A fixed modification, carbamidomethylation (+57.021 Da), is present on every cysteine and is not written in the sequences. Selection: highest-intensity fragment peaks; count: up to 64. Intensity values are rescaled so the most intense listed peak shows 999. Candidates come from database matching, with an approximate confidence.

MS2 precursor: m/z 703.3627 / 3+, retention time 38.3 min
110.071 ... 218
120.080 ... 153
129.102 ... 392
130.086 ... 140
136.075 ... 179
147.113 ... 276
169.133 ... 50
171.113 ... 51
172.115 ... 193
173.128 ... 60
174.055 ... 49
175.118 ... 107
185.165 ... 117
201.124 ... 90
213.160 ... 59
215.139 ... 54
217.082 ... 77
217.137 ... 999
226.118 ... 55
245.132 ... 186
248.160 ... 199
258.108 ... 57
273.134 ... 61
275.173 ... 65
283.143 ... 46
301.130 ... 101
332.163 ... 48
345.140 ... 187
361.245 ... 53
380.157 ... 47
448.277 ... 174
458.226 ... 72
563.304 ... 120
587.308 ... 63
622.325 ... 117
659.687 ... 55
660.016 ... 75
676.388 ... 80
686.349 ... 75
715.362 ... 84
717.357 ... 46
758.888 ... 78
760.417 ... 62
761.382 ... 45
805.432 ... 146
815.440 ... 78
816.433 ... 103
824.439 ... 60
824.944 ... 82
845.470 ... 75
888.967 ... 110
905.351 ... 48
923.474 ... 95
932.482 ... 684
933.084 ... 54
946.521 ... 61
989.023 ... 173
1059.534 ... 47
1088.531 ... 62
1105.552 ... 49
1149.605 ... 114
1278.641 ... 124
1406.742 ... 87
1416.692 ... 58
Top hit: MLSEQLKESEKEIDSLTK
Confidence: 0.99
Formula: C89H154N22O34S
Monoisotopic mass: 2107.0719 Da
Precursor mass error: -2.6 ppm
Bond coverage: 15 of 17
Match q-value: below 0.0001
Fragment assignments:
| m/z | ion |
|---|---|
| 147.113 | y1 |
| 248.160 | y2 |
| 361.245 | y3 |
| 448.277 | y4 |
| 563.304 | y5 |
| 676.388 | y6 |
| 805.432 | y7 |
| 1149.605 | y10 |
| 1278.641 | y11 |
| 1406.742 | y12 |
| 760.417 | y13²⁺ |
| 824.439 | y14²⁺ |
| 888.967 | y15²⁺ |
| 932.482 | y16²⁺ |
| 989.023 | y17²⁺ |
| 659.687 | y17³⁺ |
| 245.132 | b2 |
| 332.163 | b3 |
| 129.102 | y1-H2O |
| 130.086 | y1-NH3 |
| 815.440 | y14-H2O²⁺ |
| 923.474 | y16-H2O²⁺ |
| 217.137 | a2 |
| 173.128 | internal LS-CO |
| 201.124 | internal LS |
| 215.139 | internal LT |
| 217.082 | internal SE |
| 258.108 | internal EQ |
| 345.140 | internal SEQ |
| 458.226 | internal LSEQ |
| 660.016 | y17³⁺ iso1 |
| 824.944 | y14²⁺ iso1 |

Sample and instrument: Material from Prevotella intermedia ATCC 25611 = DSM 20706 was analysed. Sample details: strain: ATCC 25611; medium: brain-heart infusion and tryptic soy broth with hemin, vitamin K and cysteine; time: 24 h growth. Protease: trypsin. MS instrument: Orbitrap Fusion Lumos.